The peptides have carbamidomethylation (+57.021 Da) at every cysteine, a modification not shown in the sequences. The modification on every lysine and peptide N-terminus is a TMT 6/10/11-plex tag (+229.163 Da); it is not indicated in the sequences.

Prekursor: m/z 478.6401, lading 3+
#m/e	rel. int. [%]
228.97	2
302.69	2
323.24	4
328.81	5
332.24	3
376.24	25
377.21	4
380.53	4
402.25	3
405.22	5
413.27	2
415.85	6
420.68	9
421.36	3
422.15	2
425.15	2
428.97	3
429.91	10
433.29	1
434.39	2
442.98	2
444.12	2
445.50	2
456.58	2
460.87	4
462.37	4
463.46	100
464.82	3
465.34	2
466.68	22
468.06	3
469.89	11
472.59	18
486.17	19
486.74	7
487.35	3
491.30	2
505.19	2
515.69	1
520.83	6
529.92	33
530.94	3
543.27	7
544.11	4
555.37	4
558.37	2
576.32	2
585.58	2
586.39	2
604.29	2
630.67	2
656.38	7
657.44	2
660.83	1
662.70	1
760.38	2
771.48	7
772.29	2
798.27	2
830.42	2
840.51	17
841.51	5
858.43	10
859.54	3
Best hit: LTVLDSLSK
How sure: 99%
Close rivals: none found
Elemental formula: C59[13C]8H118N12[15N]2O19
Mass error: +5.4 ppm
Explained intensity: 65%
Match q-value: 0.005
Protein: Phosphoglycerate kinase (pgk, Q8XD03)
Position in protein: 198-206
Precursor neutral mass: 1432.898 Da
Assignments: b4^2 328.81 | y4^2 332.24 | y1 376.24 | b6-H2O^2 420.68 | b6^2 429.91 | y2 463.46 | p-H2O^3 472.59 | b7^2 486.17 | b8^2 529.92 | b3 543.27 | y3 576.32 | b4 656.38 | b4+i 657.44 | b5 771.48 | b5+i 772.29 | b6-H2O 840.51 | b6-H2O+i 841.51 | b6 858.43 | b6+i 859.54

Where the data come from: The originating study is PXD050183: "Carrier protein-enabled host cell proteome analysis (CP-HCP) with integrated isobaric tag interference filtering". Organism(s): Escherichia coli. Sample conditions: strain: DH5-alpha; material: cell lysate digest; medium: LB broth. Enzyme used for proteolysis: trypsin. Instrument used: Orbitrap Fusion. Fragmentation used: CID. Low-resolution MS/MS; allow 0.5 m/z on fragment masses.